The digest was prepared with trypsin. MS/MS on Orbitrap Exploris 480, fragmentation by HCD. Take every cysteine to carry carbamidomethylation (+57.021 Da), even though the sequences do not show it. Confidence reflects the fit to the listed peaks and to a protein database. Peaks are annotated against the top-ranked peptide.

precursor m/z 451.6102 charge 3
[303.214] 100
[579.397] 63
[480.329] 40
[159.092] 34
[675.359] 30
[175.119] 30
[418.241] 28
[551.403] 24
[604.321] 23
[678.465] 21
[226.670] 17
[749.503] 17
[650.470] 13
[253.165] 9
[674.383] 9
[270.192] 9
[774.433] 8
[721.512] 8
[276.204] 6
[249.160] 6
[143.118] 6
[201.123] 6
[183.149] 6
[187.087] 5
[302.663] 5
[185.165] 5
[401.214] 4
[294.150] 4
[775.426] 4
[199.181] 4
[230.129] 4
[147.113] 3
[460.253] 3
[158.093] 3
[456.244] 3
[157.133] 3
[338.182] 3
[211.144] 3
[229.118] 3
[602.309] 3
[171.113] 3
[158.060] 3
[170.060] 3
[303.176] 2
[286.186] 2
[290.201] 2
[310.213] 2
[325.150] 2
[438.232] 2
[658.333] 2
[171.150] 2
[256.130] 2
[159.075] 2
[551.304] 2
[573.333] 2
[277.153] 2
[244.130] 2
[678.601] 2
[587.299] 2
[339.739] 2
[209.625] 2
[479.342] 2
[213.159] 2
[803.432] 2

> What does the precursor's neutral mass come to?
The calculation (m/z − 1.00728) × 3 returns 1351.809 Da.

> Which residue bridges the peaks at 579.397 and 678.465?
Measured gap 99.068 versus residue mass 99.068: a match to valine (V).

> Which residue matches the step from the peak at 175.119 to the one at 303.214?
The distance between the peaks is 128.095, which fits the residue mass of lysine (K), 128.095.

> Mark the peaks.
y1 +R: 175.12
y2 +K: 303.21
y3 +N[Deamidated]: 418.24
y3(2+): 209.63
y4 +W: 604.32
y4(2+): 302.66
y5 +A: 675.36
y5(2+): 338.18
b2 +LR: 270.19
b4 +PI: 480.33
b5 +V: 579.40
b5(2+): 290.20
b6 +V: 678.47
b6(2+): 339.74
b7 +A: 749.50
y1-NH3: 158.09
y2-NH3: 286.19
y3-NH3: 401.21
y4-NH3: 587.30
y4-NH3(2+): 294.15
y5-NH3: 658.33
b2-NH3: 253.17
a5: 551.40
a6: 650.47
a7: 721.51
int VA-CO: 143.12
int VA: 171.11
int PI-CO: 183.15
int IV-CO: 185.17
int PI: 211.14
int IV: 213.16
int N[Deamidated]K: 244.13
int PIV: 310.21
imm(W): 159.09

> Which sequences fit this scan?
LRPIVVAWN[Deamidated]KR
Posterior probability: 99%

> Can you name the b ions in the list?
b2, b4, b5, b6 and b7.